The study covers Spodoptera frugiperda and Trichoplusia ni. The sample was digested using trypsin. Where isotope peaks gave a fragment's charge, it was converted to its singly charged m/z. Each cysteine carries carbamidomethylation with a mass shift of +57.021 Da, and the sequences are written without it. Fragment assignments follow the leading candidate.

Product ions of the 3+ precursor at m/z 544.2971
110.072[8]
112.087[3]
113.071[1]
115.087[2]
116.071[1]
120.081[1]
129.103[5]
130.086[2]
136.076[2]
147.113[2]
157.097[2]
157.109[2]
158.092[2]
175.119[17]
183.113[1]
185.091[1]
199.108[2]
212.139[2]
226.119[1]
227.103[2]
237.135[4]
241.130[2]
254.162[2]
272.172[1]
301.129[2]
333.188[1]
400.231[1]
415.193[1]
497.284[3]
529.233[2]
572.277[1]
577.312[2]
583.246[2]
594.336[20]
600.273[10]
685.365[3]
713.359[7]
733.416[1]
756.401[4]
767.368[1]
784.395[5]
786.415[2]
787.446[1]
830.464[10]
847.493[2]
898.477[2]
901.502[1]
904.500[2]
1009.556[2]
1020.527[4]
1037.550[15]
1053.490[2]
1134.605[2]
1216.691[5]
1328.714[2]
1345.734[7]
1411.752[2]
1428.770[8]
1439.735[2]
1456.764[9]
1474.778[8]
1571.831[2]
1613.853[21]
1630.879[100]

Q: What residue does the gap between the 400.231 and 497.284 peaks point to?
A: The difference is 97.053, which corresponds to proline (P), residue mass 97.053.

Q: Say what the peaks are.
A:
  175.119 y1 +R
  400.231 y3 +PQ
  497.284 y4 +P
  594.336 y5 +P
  847.493 y7 +PR
  1216.691 y12
  1345.734 y13 +E
  1474.778 y14 +E
  415.193 b3 +REE
  529.233 b5 +GG
  600.273 b6 +A
  713.359 b7 +L
  784.395 b8 +A
  1037.550 b10 +PR
  1134.605 b11 +P
  1328.714 b13 +PP
  1456.764 b14 +Q
  157.109 y1-H2O
  158.092 y1-NH3
  577.312 y5-NH3
  733.416 y6-NH3
  830.464 y7-NH3
  901.502 y8-NH3
  583.246 b6-NH3
  767.368 b8-NH3
  1020.527 b10-NH3
  1439.735 b14-NH3
  572.277 a6
  685.365 a7
  756.401 a8
  1009.556 a10
  1428.770 a14
  1630.879 parent
  226.119 internal PQ
  254.162 internal PR
  112.087 imm(R-NH3)

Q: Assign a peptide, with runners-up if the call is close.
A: {"REEGGALAPRPPPQR": 0.99}

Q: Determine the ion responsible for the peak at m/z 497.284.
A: m/z: 497.284 | Ion: y4 | Description: the last 4 residues (PPQR), charge 1+